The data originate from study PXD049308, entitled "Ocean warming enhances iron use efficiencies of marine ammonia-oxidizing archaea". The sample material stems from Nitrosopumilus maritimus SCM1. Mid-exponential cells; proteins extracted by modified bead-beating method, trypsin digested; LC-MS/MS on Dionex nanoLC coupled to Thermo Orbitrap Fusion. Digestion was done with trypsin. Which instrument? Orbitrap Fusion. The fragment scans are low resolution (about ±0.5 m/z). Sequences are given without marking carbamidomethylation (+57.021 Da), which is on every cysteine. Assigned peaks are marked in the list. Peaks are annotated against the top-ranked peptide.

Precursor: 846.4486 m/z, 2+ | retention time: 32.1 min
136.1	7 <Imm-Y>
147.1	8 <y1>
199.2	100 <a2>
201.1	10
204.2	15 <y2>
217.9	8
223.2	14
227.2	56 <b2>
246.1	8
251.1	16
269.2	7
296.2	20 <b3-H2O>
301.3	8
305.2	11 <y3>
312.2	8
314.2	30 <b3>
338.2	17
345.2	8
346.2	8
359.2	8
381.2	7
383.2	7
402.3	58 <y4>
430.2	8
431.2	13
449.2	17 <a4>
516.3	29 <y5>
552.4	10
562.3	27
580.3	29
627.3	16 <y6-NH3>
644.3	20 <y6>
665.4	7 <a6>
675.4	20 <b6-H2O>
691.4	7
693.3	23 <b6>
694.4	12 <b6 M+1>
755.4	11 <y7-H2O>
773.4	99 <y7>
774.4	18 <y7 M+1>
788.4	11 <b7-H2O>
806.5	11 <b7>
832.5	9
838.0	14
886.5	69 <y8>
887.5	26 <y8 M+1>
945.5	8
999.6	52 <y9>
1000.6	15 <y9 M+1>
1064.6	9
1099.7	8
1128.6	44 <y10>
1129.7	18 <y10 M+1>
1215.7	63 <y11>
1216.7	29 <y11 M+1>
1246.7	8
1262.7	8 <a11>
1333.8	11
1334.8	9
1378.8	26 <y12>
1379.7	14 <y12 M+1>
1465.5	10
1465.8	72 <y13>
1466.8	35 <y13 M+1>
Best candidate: LISYSELIEQNPTGK
Chance of being right: 99%
Formula: C75H122N18O26; Theoretical neutral mass: 1690.8778 Da; Precursor mass error: +2.9 ppm; Backbone bonds with an ion: 13 of 14; Protein: Large ribosomal subunit protein eL18 (rpl18e, A9A5C4); Taxon: Nitrosopumilus maritimus; Observed mass: 1690.883 Da; Residues the ladder does not order: none